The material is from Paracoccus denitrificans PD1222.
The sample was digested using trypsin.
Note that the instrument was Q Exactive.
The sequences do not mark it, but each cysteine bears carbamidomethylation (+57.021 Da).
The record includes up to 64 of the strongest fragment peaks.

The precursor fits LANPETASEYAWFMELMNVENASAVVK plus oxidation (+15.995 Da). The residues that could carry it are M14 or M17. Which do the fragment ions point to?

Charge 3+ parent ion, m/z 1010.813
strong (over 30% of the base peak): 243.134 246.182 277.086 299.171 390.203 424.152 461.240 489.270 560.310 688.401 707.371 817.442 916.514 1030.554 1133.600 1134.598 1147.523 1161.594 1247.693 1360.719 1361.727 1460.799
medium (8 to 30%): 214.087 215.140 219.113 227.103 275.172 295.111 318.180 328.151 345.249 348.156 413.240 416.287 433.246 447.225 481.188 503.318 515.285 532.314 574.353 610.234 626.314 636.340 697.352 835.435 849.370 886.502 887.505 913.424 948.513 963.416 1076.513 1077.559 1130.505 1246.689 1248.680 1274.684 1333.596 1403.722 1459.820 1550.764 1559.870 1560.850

Modification at M14 explains y11+ at 1161.594, y12+ at 1274.684 and y13+ at 1403.722; modification at M17 does not. The site is M14, and the peptide is written LANPETASEYAWFM[+15.9949]ELMNVENASAVVK.

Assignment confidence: 0.99
Assigned peaks:
mz,ion
246.182,y2+
299.171,b3+
328.151,internal PET
345.249,y3+
416.287,y4+
424.152,internal FM[+15.9949]E
481.188,internal WFM[+15.9949]
503.318,y5+
574.353,y6+
610.234,internal WFM[+15.9949]E
626.314,b6+
688.401,y7+
697.352,b7+
817.442,y8+
913.424,b9+
916.514,y9+
1030.554,y10+
1130.505,b11-NH3+
1147.523,b11+
1161.594,y11+
1274.684,y12+
1333.596,b12+
1403.722,y13+
1550.764,y14+
Apparently also in the isolation window: LEFAVVNLGQLQAFVDAGK/2 at m/z 1010.05, with b2+ 243.134, y3+ 275.172, b3+ 390.203, b4+ 461.240, y5+ 489.270, b5+ 560.310, y6+ 636.340, y7+ 707.371, y8+ 835.435, b8+ 886.502, y9+ 948.513, y11+ 1133.600, y13+ 1360.719